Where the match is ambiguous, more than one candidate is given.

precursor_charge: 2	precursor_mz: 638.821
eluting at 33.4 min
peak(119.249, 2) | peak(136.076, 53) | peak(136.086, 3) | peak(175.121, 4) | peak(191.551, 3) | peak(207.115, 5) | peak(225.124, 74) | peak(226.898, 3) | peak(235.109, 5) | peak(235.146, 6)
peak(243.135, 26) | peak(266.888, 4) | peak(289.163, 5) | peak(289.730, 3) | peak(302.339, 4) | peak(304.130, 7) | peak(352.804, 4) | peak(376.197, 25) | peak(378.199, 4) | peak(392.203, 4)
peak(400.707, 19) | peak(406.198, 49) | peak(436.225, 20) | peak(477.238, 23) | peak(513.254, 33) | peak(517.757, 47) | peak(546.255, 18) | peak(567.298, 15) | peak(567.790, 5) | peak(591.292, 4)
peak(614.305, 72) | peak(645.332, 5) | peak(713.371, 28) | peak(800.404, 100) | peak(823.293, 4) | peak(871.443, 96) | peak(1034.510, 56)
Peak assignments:
imm(Y): 136.076
y(1): 175.121
int. YA-CO: 207.115
b(2)-H2O: 225.124
int. YA: 235.109
b(2): 243.135
y(2): 289.163
y(3): 376.197
a(3): 378.199
y(7)²⁺: 400.707
b(3): 406.198
y(8)²⁺: 436.225
b(4): 477.238
y(4): 513.254
y(9)²⁺: 517.757
b(5)-H2O: 546.255
y(10)²⁺: 567.298
y(5): 614.305
b(6)-H2O: 645.332
y(6): 713.371
y(7): 800.404
y(8): 871.443
y(9): 1034.510
Putative peptide: [+42.0106]-TVYASVTHSNR (confidence 99%)
PTMs: acetylation on the N-terminus | Chemical formula: C54H85N17O19 | Source protein: SLAM family member 6 (SLAMF6, Q96DU3) | Protein's organism: Homo sapiens

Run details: The sample derives from Homo sapiens. Which fragmentation method? HCD.